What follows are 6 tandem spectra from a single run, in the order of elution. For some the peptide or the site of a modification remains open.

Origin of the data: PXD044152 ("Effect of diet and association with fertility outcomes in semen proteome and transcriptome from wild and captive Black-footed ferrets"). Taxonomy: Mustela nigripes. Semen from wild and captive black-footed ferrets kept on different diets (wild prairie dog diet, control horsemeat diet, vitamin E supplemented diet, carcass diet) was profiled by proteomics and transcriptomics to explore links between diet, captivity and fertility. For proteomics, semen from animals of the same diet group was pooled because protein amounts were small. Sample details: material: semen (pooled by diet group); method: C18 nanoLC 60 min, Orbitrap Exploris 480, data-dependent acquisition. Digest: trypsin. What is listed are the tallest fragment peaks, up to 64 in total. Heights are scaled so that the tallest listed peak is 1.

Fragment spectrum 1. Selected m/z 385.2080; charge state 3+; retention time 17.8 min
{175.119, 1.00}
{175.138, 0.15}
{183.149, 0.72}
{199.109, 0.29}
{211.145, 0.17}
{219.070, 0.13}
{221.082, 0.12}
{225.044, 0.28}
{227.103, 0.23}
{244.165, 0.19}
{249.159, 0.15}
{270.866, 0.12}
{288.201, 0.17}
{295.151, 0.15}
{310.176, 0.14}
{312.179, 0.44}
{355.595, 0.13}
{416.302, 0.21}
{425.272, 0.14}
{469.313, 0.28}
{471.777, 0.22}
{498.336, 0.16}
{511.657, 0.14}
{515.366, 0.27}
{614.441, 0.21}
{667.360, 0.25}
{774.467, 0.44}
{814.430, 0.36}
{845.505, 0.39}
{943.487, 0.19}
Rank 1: LPEFNQIHR [90%]
Ions assigned: 175.119 [y1]; 183.149 [a2]; 199.109 [int(PE-CO)]; 211.145 [b2]; 227.103 [int(PE)]; 295.151 [y2-NH3]; 312.179 [y2]; 667.360 [y5]; 814.430 [y6]; 943.487 [y7]

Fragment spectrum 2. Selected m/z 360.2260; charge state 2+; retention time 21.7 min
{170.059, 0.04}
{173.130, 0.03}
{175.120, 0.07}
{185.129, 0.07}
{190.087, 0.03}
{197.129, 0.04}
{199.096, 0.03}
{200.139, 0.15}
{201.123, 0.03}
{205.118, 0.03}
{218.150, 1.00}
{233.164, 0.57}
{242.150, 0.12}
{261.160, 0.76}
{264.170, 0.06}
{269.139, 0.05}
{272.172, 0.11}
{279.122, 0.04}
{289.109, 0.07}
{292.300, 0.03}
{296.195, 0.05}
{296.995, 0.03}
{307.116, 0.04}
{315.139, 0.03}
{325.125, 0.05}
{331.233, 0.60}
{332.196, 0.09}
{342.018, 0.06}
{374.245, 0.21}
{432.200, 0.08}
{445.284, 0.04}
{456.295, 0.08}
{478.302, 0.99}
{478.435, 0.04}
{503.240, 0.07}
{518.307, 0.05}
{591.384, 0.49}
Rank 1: GALFLAK [65%]
Ions assigned: 185.129 [int(AL)]; 200.139 [y2-H2O]; 201.123 [y2-NH3]; 218.150 [y2]; 233.164 [int(LF-CO)]; 242.150 [b3]; 261.160 [int(LF)]; 296.195 [y5 2+]; 331.233 [y3]; 332.196 [int(ALF)]; 374.245 [int(LFL)]; 445.284 [int(ALFL)]; 478.302 [y4]; 591.384 [y5]

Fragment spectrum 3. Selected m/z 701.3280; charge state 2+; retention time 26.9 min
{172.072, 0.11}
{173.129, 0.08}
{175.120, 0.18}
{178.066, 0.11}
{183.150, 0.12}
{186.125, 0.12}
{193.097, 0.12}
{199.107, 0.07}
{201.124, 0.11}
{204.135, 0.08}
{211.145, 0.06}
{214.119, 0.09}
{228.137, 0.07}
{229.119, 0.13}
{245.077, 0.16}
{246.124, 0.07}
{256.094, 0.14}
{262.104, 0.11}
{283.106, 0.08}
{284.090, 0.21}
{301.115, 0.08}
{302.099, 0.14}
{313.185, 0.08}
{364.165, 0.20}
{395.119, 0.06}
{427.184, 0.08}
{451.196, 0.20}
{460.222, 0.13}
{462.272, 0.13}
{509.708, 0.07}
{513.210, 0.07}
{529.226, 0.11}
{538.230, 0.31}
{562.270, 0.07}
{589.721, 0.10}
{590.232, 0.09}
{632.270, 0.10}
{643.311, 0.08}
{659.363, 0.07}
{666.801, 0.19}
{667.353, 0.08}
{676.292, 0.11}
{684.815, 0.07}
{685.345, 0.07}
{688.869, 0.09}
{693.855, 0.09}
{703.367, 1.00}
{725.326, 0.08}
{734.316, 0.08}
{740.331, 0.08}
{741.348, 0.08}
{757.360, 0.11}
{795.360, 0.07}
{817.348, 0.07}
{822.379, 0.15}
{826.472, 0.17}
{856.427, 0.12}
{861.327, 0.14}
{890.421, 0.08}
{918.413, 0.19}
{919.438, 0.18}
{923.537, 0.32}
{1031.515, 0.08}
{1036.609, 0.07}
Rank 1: no peptide assigned

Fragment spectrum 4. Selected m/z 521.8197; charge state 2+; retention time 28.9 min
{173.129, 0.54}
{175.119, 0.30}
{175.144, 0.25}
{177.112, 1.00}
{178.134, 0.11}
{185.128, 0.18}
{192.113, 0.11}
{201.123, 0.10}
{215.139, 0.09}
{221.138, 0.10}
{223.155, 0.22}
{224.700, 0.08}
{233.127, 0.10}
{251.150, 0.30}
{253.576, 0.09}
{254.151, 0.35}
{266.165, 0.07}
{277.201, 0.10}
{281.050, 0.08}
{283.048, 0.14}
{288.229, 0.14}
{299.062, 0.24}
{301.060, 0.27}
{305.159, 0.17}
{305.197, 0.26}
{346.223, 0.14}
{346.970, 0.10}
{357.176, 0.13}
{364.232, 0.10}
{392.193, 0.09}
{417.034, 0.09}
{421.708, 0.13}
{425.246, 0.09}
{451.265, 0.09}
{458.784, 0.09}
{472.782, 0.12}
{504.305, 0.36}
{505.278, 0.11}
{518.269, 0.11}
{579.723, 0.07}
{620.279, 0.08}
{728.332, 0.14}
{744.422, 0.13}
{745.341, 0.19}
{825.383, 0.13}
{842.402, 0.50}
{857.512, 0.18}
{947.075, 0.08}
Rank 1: unidentified

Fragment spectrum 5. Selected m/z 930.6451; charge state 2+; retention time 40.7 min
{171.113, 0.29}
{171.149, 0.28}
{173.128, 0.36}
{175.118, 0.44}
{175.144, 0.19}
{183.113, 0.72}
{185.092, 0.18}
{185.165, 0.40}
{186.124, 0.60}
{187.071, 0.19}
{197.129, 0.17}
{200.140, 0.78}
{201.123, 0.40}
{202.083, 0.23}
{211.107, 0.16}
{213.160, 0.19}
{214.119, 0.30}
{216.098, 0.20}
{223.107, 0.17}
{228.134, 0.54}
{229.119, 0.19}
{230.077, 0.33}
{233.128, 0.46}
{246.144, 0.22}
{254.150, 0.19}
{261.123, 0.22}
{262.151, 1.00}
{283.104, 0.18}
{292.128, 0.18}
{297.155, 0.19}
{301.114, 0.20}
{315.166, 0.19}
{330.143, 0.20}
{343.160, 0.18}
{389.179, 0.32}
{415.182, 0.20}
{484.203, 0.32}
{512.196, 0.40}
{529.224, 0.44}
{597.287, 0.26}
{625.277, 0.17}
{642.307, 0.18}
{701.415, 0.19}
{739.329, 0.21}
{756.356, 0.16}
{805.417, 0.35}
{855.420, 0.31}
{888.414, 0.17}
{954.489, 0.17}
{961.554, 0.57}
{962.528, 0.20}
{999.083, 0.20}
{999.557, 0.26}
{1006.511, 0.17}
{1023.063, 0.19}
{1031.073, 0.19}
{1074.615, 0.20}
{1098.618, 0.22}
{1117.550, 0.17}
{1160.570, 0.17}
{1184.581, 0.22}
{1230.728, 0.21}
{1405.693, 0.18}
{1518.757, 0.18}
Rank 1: unassigned

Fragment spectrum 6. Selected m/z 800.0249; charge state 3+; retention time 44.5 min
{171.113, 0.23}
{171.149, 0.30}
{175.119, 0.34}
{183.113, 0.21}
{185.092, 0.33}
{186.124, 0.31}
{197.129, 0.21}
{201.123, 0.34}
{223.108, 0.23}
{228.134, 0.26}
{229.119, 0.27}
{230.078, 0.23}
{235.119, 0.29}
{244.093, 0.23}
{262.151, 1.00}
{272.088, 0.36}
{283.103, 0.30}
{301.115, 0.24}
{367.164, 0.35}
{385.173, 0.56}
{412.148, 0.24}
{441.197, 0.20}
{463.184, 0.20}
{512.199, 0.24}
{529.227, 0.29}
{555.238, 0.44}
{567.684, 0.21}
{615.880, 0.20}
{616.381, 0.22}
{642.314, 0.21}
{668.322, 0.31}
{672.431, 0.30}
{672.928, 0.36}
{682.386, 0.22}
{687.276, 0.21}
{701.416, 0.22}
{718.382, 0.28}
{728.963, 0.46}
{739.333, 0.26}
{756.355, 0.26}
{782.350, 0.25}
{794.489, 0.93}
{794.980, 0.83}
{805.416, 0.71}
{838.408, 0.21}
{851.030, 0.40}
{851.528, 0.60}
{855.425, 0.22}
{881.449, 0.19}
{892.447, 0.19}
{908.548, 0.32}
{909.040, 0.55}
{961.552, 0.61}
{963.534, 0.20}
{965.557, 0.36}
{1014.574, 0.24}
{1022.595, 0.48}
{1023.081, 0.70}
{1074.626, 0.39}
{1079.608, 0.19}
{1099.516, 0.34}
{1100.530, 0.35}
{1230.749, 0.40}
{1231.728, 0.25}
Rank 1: unassigned